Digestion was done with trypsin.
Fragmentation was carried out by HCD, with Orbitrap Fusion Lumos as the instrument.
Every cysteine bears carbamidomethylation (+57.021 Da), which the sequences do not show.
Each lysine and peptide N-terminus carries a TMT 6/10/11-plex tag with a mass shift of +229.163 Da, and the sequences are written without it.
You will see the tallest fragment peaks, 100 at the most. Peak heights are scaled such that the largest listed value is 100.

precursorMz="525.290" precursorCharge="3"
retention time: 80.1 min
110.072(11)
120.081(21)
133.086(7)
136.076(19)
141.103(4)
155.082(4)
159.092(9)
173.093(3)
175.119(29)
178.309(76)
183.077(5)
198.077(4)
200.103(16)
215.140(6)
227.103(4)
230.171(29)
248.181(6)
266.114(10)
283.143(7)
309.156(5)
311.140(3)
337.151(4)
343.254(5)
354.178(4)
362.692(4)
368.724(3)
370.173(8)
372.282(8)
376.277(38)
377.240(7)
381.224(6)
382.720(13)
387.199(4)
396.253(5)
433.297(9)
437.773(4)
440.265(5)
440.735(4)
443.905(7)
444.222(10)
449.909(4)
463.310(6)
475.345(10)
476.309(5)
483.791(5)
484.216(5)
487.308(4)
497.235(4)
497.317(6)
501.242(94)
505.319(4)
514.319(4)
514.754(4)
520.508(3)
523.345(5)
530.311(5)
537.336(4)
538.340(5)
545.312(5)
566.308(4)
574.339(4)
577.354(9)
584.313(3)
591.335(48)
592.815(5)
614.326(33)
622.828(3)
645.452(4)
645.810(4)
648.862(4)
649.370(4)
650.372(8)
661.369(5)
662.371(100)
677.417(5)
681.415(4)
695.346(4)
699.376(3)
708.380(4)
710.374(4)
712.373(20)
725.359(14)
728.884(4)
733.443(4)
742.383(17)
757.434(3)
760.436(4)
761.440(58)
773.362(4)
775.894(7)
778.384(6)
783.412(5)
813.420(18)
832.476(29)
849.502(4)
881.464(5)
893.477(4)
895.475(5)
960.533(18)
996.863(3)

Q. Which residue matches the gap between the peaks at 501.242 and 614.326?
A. The residue matching the gap of 113.084 is leucine or isoleucine (L/I), residue mass 113.084.

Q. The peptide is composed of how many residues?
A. Peptide length = 13 residues.

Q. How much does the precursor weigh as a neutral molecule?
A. That works out to 1572.848 Da: (m/z − 1.00728) × 3.

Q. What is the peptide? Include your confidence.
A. FVDAVAQLGGPDR (confident)

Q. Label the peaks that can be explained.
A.
m/z 120.081: imm(F)
m/z 155.082: internal GP
m/z 175.119: y1
m/z 200.103: internal AQ
m/z 230.171: tag ion
m/z 362.692: y7-H2O^2
m/z 370.173: y3-NH3
m/z 377.240: b1
m/z 387.199: y3
m/z 444.222: y4
m/z 476.309: b2
m/z 484.216: y5-NH3
m/z 501.242: y5
m/z 591.335: b3
m/z 614.326: y6
m/z 662.371: b4
m/z 725.359: y7-NH3
m/z 733.443: a5
m/z 742.383: y7
m/z 761.440: b5
m/z 813.420: y8
m/z 832.476: b6
m/z 960.533: b7

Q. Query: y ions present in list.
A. y1, y3, y4, y5, y6, y7 and y8.

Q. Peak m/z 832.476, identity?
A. The peak at m/z 832.476 belongs to b6, i.e. the first 6 residues (FVDAVA), charge 1+.

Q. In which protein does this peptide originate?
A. Myb family transcription factor PHL7 (PHL7, Q9SJW0), residues 28 to 40; it is shared, with other genes numbering 1.